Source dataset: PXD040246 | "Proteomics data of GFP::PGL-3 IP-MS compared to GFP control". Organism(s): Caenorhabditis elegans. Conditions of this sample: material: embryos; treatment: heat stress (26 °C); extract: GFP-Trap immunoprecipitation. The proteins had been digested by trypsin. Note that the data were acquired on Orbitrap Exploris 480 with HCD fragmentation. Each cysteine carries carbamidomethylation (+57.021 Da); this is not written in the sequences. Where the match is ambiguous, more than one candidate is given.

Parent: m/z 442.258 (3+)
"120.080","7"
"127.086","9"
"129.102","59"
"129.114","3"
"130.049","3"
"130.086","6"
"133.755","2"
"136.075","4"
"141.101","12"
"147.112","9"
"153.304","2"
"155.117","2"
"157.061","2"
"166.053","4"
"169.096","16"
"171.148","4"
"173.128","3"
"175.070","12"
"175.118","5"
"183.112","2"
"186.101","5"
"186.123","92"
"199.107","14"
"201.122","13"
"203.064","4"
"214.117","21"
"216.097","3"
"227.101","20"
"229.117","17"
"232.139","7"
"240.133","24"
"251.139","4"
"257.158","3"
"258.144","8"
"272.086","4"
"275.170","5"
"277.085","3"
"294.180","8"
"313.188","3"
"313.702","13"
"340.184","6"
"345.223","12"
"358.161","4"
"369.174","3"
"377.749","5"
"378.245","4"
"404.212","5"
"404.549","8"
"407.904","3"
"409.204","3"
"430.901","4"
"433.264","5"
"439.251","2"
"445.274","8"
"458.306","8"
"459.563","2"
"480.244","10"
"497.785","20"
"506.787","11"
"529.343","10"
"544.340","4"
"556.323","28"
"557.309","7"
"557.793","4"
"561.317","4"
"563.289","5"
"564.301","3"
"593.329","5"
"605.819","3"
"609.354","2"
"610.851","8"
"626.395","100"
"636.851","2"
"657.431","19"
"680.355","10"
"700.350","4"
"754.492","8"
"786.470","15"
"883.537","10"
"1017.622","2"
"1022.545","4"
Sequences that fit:
1. NVVEEKPALIGR: firm, 99%
Chemical formula: C58H101N17O18 | Explained intensity: 56% | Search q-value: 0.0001 | Protein match: Obg-like ATPase 1 (ola-1, P91917) | Taxon: Caenorhabditis elegans
Peaks accounted for:
129.114	imm(R)
141.101	internal PA-CO
169.096	internal PA
175.118	y_1
186.123	a_2
201.122	internal VE-CO
214.117	b_2
229.117	internal VE
232.139	y_2
240.133	internal EK-H2O
258.144	internal EK
313.188	b_3
313.702	y_6++
345.223	y_3
358.161	internal VEE
377.749	y_7++
433.264	y_8-H2O++
458.306	y_4
497.785	y_9-H2O++
506.787	y_9++
529.343	y_5
556.323	y_10++
626.395	y_6
754.492	y_7
883.537	y_8